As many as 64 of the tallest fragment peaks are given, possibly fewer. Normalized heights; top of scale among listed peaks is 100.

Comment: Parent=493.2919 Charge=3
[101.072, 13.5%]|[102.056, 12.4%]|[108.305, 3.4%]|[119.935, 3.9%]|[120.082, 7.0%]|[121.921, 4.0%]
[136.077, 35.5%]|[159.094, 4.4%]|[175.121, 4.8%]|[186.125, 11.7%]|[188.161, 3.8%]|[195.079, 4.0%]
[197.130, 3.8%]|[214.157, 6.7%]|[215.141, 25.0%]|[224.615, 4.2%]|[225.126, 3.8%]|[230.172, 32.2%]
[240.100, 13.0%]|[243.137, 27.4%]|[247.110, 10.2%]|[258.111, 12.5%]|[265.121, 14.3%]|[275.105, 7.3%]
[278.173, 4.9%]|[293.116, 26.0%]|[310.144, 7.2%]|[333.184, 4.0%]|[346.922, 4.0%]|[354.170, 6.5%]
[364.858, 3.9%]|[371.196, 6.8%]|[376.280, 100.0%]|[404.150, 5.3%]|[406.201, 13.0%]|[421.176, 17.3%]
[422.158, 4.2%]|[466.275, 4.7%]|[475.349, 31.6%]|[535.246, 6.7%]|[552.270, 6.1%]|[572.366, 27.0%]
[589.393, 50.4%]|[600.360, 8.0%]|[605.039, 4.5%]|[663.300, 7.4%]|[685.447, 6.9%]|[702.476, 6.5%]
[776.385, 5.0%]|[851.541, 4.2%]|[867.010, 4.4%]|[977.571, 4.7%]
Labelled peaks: 376.280 -> y1 +K[+229.1629], 475.349 -> y2 +V, 589.393 -> y3 +N, 702.476 -> y4 +L, 243.137 -> b2 +LE, 406.201 -> b3 +Y, 535.246 -> b4 +E, 663.300 -> b5 +Q, 776.385 -> b6 +L, 572.366 -> y3-NH3, 685.447 -> y4-NH3, 225.126 -> b2-H2O, 215.141 -> a2, 240.100 -> int. EQ-H2O, 258.111 -> int. EQ, 265.121 -> int. EY-CO, 275.105 -> int. EY-H2O, 293.116 -> int. EY, 371.196 -> int. EQL, 404.150 -> int. EYE-H2O, 421.176 -> int. YEQ, 422.158 -> int. EYE, 101.072 -> immonium Q, 102.056 -> immonium E, 136.077 -> immonium Y, 230.172 -> intact tag
Call: LEYEQLLNVK[+229.1629] [secure]
Theoretical neutral mass: 1476.8391 Da | Error: +10.0 ppm | Bonds covered: 8 of 9 | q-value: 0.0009 | Observed mass: 1476.854 Da | Order not shown by the fragments: L1-E2

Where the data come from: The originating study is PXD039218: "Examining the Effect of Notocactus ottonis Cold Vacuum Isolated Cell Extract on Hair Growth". Recorded for this sample: organism: Mus musculus; material: skin; treatment: vehicle (propylene glycol, ethanol, water); time: 1 week; fraction: 4. Protease for the digest: trypsin. Instrument: Q Exactive, HCD.